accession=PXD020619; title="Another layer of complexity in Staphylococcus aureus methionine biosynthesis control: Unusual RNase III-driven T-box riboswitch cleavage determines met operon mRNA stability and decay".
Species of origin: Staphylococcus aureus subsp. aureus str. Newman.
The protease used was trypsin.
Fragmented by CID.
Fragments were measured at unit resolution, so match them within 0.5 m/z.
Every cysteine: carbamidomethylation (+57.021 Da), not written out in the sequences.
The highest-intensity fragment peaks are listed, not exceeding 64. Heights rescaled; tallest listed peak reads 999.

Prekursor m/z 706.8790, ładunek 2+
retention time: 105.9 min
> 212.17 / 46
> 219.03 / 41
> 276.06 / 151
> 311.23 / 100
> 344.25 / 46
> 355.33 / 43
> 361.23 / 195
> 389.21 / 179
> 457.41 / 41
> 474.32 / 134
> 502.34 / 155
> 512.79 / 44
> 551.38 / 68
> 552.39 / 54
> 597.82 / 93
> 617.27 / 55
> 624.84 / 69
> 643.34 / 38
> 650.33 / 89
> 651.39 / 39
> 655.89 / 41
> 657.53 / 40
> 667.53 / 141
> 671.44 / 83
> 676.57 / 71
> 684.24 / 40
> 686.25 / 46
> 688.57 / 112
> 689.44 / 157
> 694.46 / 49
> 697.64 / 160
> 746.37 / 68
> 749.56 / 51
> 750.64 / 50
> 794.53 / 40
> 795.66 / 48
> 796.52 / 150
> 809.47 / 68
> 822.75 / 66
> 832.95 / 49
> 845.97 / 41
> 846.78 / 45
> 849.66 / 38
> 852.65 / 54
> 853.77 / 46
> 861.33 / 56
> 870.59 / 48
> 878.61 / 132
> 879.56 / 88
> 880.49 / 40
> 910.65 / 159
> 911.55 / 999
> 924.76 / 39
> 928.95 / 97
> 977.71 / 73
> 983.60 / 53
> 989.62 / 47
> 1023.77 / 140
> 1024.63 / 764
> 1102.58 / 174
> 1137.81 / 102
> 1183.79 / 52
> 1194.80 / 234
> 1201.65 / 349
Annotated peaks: y2 = 212.17, b2 = 219.03, b3 = 276.06, y3 = 311.23, a4 = 361.23, b4 = 389.21, a5 = 474.32, b5 = 502.34, y9²⁺ = 512.79, y5 = 552.39, y11²⁺ = 597.82, b6 = 617.27, y6-NH3 = 650.33, y6-NH3+i = 651.39, y6 = 667.53, y12²⁺ = 671.44, b7 = 746.37, y7 = 796.52, b8 = 861.33, y8 = 911.55, b9 = 989.62, y9 = 1024.63, b10 = 1102.58, y10 = 1137.81, b11-H2O = 1183.79, y11 = 1194.80, b11 = 1201.65
Peptide call: AFGLIDEDQIVGK[+8.0142], probability 99%
Modifications: a heavy SILAC label on K13
Precursor error: -0.3 ppm
Explained intensity: 65%
Backbone bonds with an ion: 11 of 12